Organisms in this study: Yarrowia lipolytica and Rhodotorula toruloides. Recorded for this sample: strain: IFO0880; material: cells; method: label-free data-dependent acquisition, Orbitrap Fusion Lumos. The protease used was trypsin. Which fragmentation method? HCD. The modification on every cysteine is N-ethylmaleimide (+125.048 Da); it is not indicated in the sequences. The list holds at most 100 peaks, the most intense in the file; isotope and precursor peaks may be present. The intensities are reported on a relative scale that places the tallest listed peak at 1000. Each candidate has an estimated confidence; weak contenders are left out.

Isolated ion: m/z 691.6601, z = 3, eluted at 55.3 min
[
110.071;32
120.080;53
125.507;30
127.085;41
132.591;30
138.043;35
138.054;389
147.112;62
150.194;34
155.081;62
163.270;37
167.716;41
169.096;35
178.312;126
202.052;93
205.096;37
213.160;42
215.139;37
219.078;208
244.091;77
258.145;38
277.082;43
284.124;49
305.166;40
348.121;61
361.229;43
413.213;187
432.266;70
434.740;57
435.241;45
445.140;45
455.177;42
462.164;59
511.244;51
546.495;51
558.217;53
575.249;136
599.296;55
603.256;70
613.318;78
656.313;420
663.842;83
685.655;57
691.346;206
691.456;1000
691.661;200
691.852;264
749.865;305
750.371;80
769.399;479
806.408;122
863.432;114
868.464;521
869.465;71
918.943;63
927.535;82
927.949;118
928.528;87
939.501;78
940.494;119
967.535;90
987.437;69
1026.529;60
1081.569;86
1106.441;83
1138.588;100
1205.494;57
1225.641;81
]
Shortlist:
  AM(ox)ENLGDTSGNVVLGWHEK (secure)
Chemical formula: C88H137N25O31S
Peaks accounted for: y7 at 868.464; y6 at 769.399; y5 at 656.313; y14++ at 749.865; b2 at 219.078; precursor+++ at 691.661; y3 at 413.213; b5 at 575.249; y15++ at 806.408; y17++ at 927.949; y16++ at 863.432; y10 at 1138.588; y8 at 967.535; y9 at 1081.569; b11 at 1106.441; y12++ at 663.842; y11 at 1225.641; y14++ M+1 at 750.371; y11++ at 613.318; internal EN at 244.091; y7 M+1 at 869.465; y17-H2O++ at 918.943; b2-CH4SO at 155.081; y1 at 147.112; b3 at 348.121; b4 at 462.164; y7++ at 434.740; precursor-H2O+++ at 685.655; b12 at 1205.494; y4 at 599.296; b5-NH3 at 558.217; b3-CH4SO at 284.124; y7++ M+1 at 435.241; b4-NH3 at 445.140; internal VL at 213.160; y2-H2O at 258.145; imm. H at 110.071